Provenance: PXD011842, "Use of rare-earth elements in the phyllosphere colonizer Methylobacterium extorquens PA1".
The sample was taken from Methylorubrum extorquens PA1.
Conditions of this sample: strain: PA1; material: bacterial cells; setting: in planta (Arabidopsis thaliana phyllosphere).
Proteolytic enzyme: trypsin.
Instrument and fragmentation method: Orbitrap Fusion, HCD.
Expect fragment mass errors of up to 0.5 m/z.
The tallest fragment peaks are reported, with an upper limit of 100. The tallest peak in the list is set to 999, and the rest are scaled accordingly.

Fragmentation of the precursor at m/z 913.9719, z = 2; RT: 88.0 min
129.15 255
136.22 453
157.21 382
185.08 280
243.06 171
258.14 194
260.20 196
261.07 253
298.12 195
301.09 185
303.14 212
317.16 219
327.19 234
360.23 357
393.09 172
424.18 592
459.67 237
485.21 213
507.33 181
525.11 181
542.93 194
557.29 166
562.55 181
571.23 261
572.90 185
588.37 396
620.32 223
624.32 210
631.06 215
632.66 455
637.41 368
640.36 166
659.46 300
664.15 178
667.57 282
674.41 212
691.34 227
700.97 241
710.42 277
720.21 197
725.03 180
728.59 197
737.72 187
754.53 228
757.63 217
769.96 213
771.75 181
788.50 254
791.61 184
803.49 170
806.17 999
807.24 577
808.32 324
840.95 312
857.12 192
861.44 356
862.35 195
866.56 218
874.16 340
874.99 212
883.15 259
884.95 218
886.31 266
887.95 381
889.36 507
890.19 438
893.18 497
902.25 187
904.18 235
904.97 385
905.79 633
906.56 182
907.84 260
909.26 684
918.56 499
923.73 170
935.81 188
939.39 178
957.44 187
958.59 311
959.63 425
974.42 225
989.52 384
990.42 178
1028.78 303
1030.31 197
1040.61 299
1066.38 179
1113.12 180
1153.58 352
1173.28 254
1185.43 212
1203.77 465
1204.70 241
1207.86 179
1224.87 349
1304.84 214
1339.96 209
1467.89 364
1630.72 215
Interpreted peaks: y10 at 918.56 | y13 at 1203.77 | imm(Y) at 136.22 | y6 at 588.37 | prec-H2O 2+ at 904.97 | y11 at 989.52 | y15 at 1467.89 | b3 at 360.23 | y9 at 861.44 | y7 at 659.46 | y1-H2O at 129.15 | y13 M+1 at 1204.70 | y3 at 317.16 | y16 at 1630.72 | y14 at 1304.84 | b5 at 624.32 | y2 at 260.20 | y9 M+1 at 862.35 | y11 M+1 at 990.42
Top candidate: VPYYTTLAGAMAAAEGIK (0.99)
Mass error: +0.5 ppm; Bond coverage: 11 of 17; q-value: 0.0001; Precursor neutral mass: 1825.929 Da